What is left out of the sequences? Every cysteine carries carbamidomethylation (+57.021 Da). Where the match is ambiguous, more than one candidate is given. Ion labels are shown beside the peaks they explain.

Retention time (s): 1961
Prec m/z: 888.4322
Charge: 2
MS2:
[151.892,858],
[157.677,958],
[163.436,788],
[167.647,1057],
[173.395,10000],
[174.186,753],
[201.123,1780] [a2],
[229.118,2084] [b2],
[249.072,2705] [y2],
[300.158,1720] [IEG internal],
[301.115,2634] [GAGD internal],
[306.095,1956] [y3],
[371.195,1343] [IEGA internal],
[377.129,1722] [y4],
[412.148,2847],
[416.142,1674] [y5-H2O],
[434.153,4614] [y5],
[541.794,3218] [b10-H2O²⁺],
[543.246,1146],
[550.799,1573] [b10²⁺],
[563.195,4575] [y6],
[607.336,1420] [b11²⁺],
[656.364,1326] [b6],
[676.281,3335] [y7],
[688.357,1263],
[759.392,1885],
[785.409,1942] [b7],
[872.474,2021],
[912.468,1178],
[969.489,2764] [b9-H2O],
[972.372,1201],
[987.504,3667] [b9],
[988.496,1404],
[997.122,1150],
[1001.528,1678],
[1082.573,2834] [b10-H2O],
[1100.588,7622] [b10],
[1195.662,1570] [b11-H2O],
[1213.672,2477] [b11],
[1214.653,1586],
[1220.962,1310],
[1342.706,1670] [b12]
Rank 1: VEIAKDETTIIEGAGDD [very high]
Mods: none; Elemental formula: C74H122N18O32; Explained intensity: 65%; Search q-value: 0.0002; Protein match: Chaperonin GroEL (groL2, A0A0D8FWT3); Protein's organism: Ferrimicrobium acidiphilum

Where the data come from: Taxonomy: Ferrimicrobium acidiphilum DSM 19497. Experimental condition: run type: fraction series; strain: DSM 19497; material: cells; fraction: basic reverse phase fraction 02. Protein digestion was performed with trypsin. MS/MS on Orbitrap Fusion, fragmentation by HCD.